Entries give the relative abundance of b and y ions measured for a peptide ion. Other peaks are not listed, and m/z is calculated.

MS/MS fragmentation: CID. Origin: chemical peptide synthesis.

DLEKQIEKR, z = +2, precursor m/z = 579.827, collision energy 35
mz:984.536 int:13 = b8
mz:930.537 int:13 = y7
mz:856.441 int:27 = b7
mz:801.494 int:29 = y6
mz:727.398 int:8 = b6
mz:673.399 int:57 = y5
mz:614.314 int:11 = b5
mz:545.341 int:34 = y4
mz:522.314 int:100 = y8²⁺
mz:486.256 int:10 = b4
mz:465.772 int:28 = y7²⁺
mz:432.257 int:14 = y3
mz:428.724 int:1 = b7²⁺
mz:401.251 int:20 = y6²⁺
mz:364.203 int:1 = b6²⁺
mz:358.161 int:5 = b3
mz:337.203 int:2 = y5²⁺
mz:303.214 int:54 = y2
mz:273.174 int:1 = y4²⁺
mz:229.118 int:9 = b2
mz:175.119 int:15 = y1

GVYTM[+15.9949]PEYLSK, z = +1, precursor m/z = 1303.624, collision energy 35
mz:1246.602 int:1 = y10
mz:1157.518 int:9 = b10
mz:1147.534 int:16 = y9
mz:1070.486 int:20 = b9
mz:984.471 int:8 = y8
mz:957.402 int:9 = b8
mz:883.423 int:7 = y7
mz:794.339 int:5 = b7
mz:736.388 int:100 = y6
mz:665.296 int:1 = b6
mz:639.335 int:1 = y5
mz:568.244 int:3 = b5
mz:510.292 int:17 = y4
mz:421.208 int:1 = b4

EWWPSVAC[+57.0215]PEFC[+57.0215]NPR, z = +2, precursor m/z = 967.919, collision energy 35
mz:1805.789 int:1 = y14
mz:1760.720 int:1 = b14
mz:1663.667 int:3 = b13
mz:1619.709 int:3 = y13
mz:1549.624 int:3 = b12
mz:1433.630 int:86 = y12
mz:1389.593 int:2 = b11
mz:1336.577 int:7 = y11
mz:1249.545 int:10 = y10
mz:1242.525 int:2 = b10
mz:1150.477 int:71 = y9
mz:1113.482 int:1 = b9
mz:1079.440 int:48 = y8
mz:1016.429 int:12 = b8
mz:919.409 int:72 = y7
mz:903.398 int:9 = y14²⁺
mz:856.399 int:13 = b7
mz:822.356 int:3 = y6
mz:810.358 int:86 = y13²⁺
mz:785.362 int:13 = b6
mz:717.319 int:100 = y12²⁺
mz:693.314 int:8 = y5
mz:686.293 int:3 = b5
mz:668.792 int:4 = y11²⁺
mz:625.276 int:1 = y10²⁺
mz:599.261 int:3 = b4
mz:546.245 int:7 = y4
mz:502.208 int:7 = b3
mz:460.208 int:1 = y7²⁺
mz:386.215 int:4 = y3
mz:316.129 int:4 = b2
mz:272.172 int:1 = y2

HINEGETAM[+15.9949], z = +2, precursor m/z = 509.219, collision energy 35
mz:880.372 int:1 = y8
mz:852.385 int:100 = b8
mz:781.348 int:21 = b7
mz:767.288 int:1 = y7
mz:680.300 int:51 = b6
mz:653.245 int:3 = y6
mz:551.257 int:2 = b5
mz:524.202 int:4 = y5
mz:494.236 int:11 = b4
mz:467.181 int:7 = y4
mz:426.696 int:8 = b8²⁺
mz:391.177 int:8 = b7²⁺
mz:365.193 int:3 = b3
mz:338.138 int:33 = y3
mz:276.132 int:1 = b5²⁺
mz:251.150 int:1 = b2
mz:247.622 int:1 = b4²⁺
mz:237.090 int:10 = y2
mz:166.053 int:41 = y1